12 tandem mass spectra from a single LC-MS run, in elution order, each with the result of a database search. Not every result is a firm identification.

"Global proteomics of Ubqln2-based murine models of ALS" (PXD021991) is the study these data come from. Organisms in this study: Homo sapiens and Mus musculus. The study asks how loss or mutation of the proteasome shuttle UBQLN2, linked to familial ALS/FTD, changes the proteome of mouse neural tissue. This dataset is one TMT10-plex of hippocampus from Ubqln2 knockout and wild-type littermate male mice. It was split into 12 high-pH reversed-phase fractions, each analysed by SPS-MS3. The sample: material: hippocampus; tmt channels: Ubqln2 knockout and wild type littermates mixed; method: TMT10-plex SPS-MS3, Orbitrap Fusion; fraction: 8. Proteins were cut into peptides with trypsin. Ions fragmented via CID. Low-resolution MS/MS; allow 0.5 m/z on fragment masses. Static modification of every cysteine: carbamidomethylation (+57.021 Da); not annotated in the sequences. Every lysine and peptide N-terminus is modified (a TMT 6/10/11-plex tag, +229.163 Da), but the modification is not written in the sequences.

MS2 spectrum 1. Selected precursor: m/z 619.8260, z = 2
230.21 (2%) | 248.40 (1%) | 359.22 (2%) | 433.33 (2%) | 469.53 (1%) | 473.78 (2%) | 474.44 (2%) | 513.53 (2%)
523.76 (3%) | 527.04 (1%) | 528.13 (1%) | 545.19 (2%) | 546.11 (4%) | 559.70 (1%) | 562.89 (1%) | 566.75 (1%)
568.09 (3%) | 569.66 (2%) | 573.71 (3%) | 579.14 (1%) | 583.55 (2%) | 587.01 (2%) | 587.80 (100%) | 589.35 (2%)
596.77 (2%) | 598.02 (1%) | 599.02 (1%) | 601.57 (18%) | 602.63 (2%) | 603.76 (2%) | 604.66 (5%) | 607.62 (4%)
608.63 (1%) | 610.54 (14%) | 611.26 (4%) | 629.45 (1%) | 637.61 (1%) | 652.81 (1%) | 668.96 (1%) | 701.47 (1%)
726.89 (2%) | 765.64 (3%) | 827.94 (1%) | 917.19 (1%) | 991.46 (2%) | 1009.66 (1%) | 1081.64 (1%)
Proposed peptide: EDGM[Oxidation]QGK
Confidence in the match: fairly high
Mods: oxidation on M4 | Theoretical neutral mass: 1237.6378 Da | Protein: SCY1-like protein 2 (Scyl2, Q8CFE4) | Residues the ladder does not order: E1-D2, G3-K7
Labelled peaks: precursor-H2O++ = 610.54; y5 = 765.64; b3-H2O = 513.53; b2 = 474.44

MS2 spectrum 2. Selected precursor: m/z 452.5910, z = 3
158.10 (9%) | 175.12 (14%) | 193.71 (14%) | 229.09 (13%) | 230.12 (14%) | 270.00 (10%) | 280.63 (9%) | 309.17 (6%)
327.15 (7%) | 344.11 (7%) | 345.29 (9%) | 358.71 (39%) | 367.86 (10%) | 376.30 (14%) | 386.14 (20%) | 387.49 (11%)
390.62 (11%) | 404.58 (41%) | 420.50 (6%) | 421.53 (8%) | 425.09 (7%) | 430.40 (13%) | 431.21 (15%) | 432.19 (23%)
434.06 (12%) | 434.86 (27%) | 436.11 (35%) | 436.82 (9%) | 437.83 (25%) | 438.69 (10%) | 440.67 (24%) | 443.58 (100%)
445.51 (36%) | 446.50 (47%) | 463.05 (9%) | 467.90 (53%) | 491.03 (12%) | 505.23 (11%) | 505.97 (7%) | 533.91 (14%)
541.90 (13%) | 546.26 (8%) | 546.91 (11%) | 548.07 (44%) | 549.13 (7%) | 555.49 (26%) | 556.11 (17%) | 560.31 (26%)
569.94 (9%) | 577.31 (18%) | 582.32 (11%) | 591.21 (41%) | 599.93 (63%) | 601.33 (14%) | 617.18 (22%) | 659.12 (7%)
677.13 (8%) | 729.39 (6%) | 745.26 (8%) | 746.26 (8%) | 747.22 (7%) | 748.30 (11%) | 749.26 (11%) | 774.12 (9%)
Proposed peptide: RVPPEGSGTAR
Confidence in the match: high
Mods: only the fixed ones | Theoretical neutral mass: 1354.7520 Da | Protein: RIMS binding protein 2 (Rimbp2, A0A5F8MPV6) | Residues the ladder does not order: R1-V2, S7-G8, T9-A10
Labelled peaks: b7-H2O++ = 467.90; precursor-H2O+++ = 446.50; y6 = 548.07; b5++ = 404.58; b10++ = 591.21; y9++ = 436.11; b1 or y4-H2O = 386.14; y1 = 175.12; y2-NH3 = 229.09; y5 = 491.03; b8++ = 505.23; b3 = 582.32; y7 = 677.13; y6 isotope = 549.13

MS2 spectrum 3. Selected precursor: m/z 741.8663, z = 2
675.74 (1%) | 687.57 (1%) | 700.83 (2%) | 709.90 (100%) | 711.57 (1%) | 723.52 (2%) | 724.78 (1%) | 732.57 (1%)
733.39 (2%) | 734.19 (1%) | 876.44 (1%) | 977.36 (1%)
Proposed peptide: EM[Oxidation]TGGAMNSALR
Confidence in the match: low
Labelled peaks: nothing assigned

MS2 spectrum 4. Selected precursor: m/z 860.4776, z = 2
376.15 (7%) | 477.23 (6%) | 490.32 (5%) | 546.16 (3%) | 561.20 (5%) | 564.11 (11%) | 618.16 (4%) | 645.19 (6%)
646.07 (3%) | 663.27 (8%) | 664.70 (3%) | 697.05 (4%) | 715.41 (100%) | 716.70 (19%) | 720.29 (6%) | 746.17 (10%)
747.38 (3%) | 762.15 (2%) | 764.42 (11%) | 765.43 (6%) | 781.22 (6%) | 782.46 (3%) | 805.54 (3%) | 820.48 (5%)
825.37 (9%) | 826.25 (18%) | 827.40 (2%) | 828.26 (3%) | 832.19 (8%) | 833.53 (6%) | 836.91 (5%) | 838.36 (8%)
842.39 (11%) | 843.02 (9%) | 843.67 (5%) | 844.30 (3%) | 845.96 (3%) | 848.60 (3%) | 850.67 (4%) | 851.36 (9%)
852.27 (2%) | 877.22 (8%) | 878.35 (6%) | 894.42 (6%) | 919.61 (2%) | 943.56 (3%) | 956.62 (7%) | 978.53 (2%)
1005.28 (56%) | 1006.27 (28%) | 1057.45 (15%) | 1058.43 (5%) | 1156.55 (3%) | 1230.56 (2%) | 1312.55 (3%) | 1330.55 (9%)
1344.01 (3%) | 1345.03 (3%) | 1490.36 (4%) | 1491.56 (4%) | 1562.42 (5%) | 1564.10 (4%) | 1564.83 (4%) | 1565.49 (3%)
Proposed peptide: CSSVTLQPGANK
Confidence in the match: high
Mods: only the fixed ones | Theoretical neutral mass: 1718.9391 Da | Protein: Trafficking protein particle complex subunit 10 (Trappc10, Q3TLI0) | Residues the ladder does not order: none
Labelled peaks: y5 = 715.41; b7 = 1005.28; b7 isotope = 1006.27; y6-NH3 = 826.25; y8 = 1057.45; b3 = 564.11; b5 = 764.42; b5-H2O = 746.17; precursor-H2O++ = 851.36; y6-H2O = 825.37; y11 = 1330.55; b4 = 663.27; b6 = 877.22; y7 = 956.62; y1 = 376.15; b5 isotope = 765.43; b2 = 477.23; b4-H2O = 645.19; y8 isotope = 1058.43; y2 = 490.32; y3 = 561.20; y4 = 618.16; y9 = 1156.55; b3-H2O = 546.16; y11-H2O = 1312.55; b4-H2O isotope = 646.07; b10 = 1230.56; y6-NH3 isotope = 827.40

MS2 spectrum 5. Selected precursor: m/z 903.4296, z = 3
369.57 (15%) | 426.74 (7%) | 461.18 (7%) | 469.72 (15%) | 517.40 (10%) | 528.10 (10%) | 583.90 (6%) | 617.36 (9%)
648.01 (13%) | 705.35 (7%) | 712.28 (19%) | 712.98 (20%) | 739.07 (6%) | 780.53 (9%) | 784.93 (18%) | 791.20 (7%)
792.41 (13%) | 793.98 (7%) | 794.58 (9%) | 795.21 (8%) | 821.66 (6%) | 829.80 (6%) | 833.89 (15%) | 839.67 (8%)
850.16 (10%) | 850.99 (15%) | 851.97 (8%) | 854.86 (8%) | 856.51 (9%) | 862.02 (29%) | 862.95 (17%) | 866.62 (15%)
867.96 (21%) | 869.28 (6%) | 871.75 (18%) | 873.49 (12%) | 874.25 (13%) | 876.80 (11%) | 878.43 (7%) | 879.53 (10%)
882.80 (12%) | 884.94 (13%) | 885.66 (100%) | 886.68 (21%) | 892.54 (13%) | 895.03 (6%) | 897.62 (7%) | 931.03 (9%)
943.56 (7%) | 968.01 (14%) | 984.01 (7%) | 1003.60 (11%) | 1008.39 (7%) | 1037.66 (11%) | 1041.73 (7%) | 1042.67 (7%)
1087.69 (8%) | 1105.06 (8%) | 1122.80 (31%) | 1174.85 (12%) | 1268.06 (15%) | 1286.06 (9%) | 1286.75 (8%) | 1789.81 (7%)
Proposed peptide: QAATHISLDQEYDSESSQQWR
Confidence in the match: high
Mods: only the fixed ones | Theoretical neutral mass: 2707.2677 Da | Protein: Trafficking protein particle complex 8 (Trappc8, A0A286YCX6) | Residues the ladder does not order: Q1-A3, T4-S7, D13-S14
Labelled peaks: y14++ = 885.66; y9 = 1122.80; b11++ = 712.28; b7++ = 469.72; b20++ = 1268.06; b10++ = 648.01; b19++ = 1174.85; b17-H2O++ = 1037.66; y4 = 617.36; y18++ = 1105.06; b12++ = 793.98; y6 = 791.20; precursor-H2O+++ = 897.62; b14++ = 895.03; b9++ = 583.90; y13++ = 829.80

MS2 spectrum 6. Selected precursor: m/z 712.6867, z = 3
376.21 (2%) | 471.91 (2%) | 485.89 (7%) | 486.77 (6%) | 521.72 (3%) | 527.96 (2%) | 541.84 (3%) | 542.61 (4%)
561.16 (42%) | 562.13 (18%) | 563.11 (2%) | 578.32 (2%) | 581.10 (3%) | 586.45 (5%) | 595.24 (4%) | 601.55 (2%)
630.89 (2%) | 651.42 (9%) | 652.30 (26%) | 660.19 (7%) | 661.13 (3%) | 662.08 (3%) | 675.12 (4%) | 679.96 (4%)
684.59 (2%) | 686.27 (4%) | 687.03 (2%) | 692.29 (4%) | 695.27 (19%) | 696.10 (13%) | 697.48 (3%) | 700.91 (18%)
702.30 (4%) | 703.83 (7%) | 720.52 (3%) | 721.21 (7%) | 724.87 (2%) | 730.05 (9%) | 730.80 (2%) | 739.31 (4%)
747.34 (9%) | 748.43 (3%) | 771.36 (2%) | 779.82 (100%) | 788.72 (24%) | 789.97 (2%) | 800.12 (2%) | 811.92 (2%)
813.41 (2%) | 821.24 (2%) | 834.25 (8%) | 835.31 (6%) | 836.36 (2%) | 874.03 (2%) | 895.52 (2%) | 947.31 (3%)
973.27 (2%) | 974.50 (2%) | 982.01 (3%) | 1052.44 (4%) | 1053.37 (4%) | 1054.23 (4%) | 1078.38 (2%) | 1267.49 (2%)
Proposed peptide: NAEMAQVSEISSVPSSDR
Confidence in the match: high
Mods: only the fixed ones | Theoretical neutral mass: 2135.0368 Da | Protein: Sacsin (Sacs, Q9JLC8) | Residues the ladder does not order: N1-M4, A5-E9, P14-R18
Labelled peaks: b13-H2O++ = 779.82; y5 = 561.16; b10++ = 652.30; b13++ = 788.72; b11++ = 695.27; y5 isotope = 562.13; y7 = 747.34; b12-H2O++ or y7-NH3 = 730.05; y8 = 834.25; y6 = 660.19; b9++ = 595.24; b4 = 675.12; y7 isotope = 748.43; y6 isotope = 661.13; y9 = 947.31

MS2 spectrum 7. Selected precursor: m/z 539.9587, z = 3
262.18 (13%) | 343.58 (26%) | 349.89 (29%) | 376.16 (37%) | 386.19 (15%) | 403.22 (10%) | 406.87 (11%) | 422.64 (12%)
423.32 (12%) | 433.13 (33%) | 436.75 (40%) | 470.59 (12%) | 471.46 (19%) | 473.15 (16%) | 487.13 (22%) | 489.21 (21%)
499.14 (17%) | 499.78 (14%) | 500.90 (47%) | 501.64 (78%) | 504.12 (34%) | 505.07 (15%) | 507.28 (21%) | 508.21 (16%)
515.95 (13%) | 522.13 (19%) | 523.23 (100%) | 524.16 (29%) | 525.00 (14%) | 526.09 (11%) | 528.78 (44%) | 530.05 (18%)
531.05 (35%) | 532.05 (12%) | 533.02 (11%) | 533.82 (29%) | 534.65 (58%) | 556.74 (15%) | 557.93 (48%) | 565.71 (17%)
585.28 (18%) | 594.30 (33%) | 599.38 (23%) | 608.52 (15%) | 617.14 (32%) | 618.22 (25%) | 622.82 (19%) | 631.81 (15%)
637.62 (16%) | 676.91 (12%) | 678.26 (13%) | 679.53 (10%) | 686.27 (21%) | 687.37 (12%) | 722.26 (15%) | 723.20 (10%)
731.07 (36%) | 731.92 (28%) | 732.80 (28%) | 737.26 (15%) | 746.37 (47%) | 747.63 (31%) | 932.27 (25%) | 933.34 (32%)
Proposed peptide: GVHYWELTIDR
Confidence in the match: high
Mods: only the fixed ones | Theoretical neutral mass: 1616.8514 Da | Protein: E3 ubiquitin-protein ligase TRIM9 (Trim9, Q8C7M3) | Residues the ladder does not order: G1-V2, I9-D10
Labelled peaks: b3 = 523.23; b6++ = 501.64; b7++ = 557.93; y6 = 746.37; b5++ = 436.75; y4 = 504.12; y5 or y9++ = 617.14; b3 isotope = 524.16; b4++ = 343.58; y7 = 932.27; y4-NH3 = 487.13; b4 = 686.27; b2 = 386.19; b10++ = 722.26; y4 isotope = 505.07; b3++ = 262.18; b4 isotope = 687.37; y3 = 403.22

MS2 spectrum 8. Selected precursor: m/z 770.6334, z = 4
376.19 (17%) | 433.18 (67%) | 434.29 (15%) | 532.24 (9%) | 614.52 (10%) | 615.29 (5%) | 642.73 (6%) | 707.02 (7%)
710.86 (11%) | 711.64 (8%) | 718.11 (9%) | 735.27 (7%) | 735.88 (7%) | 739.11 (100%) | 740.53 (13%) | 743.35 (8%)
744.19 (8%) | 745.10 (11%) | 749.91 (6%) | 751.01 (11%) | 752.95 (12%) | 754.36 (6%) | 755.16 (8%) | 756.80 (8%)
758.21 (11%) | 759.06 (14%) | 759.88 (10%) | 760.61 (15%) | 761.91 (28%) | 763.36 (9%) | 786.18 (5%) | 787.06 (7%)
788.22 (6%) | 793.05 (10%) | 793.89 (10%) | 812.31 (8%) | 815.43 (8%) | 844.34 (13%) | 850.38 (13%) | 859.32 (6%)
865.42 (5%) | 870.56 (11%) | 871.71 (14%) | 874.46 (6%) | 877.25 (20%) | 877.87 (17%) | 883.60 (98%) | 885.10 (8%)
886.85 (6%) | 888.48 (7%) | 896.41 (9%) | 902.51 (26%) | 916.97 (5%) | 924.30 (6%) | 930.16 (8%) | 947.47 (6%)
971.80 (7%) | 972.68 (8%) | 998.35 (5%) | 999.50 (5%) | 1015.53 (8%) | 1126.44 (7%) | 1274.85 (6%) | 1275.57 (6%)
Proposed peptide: QPANMILETGQESETTSEEAGDVGK
Confidence in the match: low
Labelled peaks: y2 = 433.18; y1 = 376.19; y2 isotope = 434.29; b14-H2O++ = 870.56; b9++ = 614.52; y3 = 532.24; b15++ = 930.16; b8 = 1126.44; b5-NH3 = 754.36; b22++ = 1274.85

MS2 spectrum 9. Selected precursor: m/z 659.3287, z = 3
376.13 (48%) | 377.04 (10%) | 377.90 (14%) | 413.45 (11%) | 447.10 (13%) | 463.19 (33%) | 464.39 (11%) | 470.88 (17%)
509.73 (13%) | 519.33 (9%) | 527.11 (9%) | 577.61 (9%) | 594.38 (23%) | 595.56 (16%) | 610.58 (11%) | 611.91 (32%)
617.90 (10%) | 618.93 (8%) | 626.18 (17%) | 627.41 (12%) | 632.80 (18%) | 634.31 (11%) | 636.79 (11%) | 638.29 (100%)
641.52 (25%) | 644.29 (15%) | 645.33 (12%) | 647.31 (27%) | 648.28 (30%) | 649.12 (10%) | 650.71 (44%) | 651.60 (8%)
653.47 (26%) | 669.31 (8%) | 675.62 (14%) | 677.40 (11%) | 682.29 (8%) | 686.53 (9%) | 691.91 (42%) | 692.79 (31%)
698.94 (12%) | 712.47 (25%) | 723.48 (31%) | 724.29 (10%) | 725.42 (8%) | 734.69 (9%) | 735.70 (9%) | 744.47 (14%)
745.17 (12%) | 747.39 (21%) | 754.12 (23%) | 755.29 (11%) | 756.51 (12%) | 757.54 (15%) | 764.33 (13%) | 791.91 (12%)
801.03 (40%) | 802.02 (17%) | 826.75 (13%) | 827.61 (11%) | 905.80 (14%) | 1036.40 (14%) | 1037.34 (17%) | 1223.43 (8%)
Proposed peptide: NIEADTYWCMSK
Confidence in the match: fairly high
Mods: only the fixed ones | Theoretical neutral mass: 1974.9585 Da | Residues the ladder does not order: N1-Y7
Labelled peaks: y1 = 376.13; b9++ = 691.91; b11++ = 801.03; y2 = 463.19; b8++ = 611.91; precursor-H2O+++ = 653.47; y3 = 594.38; y5++ = 470.88; b10++ = 757.54; b7 = 1036.40; b11-H2O++ = 791.91; y2 isotope = 464.39; y1 isotope = 377.04

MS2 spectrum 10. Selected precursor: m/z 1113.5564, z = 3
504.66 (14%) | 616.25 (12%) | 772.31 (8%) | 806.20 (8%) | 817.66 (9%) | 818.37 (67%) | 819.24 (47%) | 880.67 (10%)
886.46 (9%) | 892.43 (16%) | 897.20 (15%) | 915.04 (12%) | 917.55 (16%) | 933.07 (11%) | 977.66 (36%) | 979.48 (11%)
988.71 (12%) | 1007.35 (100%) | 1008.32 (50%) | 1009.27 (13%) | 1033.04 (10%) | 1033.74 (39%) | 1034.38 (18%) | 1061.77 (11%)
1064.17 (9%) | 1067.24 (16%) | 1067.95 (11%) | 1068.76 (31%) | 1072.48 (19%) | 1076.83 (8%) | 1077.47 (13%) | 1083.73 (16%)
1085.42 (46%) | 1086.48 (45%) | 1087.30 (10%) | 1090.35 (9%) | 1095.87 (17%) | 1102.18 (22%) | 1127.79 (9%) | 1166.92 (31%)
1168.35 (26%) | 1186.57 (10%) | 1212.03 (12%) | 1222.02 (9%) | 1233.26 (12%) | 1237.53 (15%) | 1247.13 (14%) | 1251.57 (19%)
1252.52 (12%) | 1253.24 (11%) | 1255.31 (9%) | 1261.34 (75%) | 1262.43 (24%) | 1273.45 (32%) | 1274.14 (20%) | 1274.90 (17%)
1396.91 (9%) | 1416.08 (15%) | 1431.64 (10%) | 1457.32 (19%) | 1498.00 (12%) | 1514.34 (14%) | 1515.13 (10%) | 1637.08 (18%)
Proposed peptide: DRDFEDPYSGGPSASAALSTPAVPGPTPPPR
Confidence in the match: fairly high
Mods: only the fixed ones | Theoretical neutral mass: 3337.6418 Da | Protein: Src homology 2 domain containing F (Shf, A2AQ87) | Residues the ladder does not order: R2-D3, F4-E5, P7-L18, P21-A22, P24-R31
Labelled peaks: b6 = 1007.35; b23++ = 1261.34; y8 = 818.37; b6 isotope = 1008.32; y11 = 1085.42; b18++ = 1033.74; y13 = 1273.45; y25++ or b21-H2O++ = 1166.92; b5 = 892.43; y9 = 917.55; b3 = 616.25; y30++ = 1498.00; b19-H2O++ = 1067.95; y12 = 1186.57; b20++ = 1127.79; b19++ = 1076.83

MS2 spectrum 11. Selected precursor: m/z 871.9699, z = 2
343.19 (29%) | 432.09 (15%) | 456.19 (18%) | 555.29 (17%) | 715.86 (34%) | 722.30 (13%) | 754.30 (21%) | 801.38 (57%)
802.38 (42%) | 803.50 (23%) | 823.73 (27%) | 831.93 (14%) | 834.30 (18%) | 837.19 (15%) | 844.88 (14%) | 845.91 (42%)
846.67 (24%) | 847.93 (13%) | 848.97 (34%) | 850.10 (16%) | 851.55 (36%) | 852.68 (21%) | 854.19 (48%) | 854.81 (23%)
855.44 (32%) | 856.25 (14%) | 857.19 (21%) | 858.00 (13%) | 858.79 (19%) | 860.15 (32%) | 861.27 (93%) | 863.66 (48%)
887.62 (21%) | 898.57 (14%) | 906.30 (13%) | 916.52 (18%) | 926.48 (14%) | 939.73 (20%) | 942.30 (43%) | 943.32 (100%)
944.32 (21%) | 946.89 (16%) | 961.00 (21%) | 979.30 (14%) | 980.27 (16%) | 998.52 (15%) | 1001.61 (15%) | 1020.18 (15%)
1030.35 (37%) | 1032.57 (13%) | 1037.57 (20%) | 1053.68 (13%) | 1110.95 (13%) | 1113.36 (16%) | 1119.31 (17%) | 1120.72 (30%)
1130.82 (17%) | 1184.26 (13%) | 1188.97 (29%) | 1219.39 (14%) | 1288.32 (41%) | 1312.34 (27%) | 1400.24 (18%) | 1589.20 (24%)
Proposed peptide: LIVMDNLGPEQER
Confidence in the match: fairly high
Mods: only the fixed ones | Theoretical neutral mass: 1741.9236 Da | Protein: Signal-induced proliferation-associated 1-like protein 3 (Sipa1l3, G3X9J0) | Residues the ladder does not order: M4-D5, N6-E10, Q11-R13
Labelled peaks: b5 = 801.38; y8 = 942.30; b1 = 343.19; b2 = 456.19; b3 = 555.29; y3 = 432.09; b6-NH3 = 898.57

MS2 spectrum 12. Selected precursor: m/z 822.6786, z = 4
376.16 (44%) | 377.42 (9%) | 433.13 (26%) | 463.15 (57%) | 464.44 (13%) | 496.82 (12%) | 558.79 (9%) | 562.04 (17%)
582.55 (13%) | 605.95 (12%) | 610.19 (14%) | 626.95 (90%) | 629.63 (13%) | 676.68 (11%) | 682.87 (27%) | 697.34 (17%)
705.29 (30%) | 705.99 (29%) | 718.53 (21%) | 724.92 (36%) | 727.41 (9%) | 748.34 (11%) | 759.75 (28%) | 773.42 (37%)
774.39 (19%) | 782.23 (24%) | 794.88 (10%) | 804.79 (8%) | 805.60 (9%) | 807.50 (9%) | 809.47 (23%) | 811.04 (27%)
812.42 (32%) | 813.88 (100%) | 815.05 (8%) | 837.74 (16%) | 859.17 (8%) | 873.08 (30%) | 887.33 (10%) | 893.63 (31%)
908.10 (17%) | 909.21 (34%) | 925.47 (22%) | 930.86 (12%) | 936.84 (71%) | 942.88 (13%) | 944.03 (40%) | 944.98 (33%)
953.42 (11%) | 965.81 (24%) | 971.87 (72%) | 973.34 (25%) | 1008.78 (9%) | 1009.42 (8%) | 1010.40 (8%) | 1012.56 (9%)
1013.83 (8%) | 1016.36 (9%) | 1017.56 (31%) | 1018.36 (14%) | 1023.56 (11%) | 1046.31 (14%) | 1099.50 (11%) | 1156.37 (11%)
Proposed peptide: TSLPQHVMEPPVGAAAAGTSGSSLDSFSK
Confidence in the match: high
Mods: only the fixed ones | Theoretical neutral mass: 3286.6909 Da | Protein: Proline-rich transmembrane protein 3 (Prrt3, Q6PE13) | Residues the ladder does not order: T1-H6, M8-E9, P10-V12, G13-A14, G18-S20
Labelled peaks: b9++ = 626.95; y2 = 463.15; y1 = 376.16; b17++ = 944.03; b12++ = 773.42; y5 = 812.42; b6 = 893.63; b15++ = 873.08; y6 = 925.47; y4 = 697.34; b14++ = 837.74; y3 = 610.19; b7++ = 496.82; y8 = 1099.50; y9 = 1156.37; y7 = 1012.56; b19-H2O++ = 1013.83; y20-H2O++ = 1009.42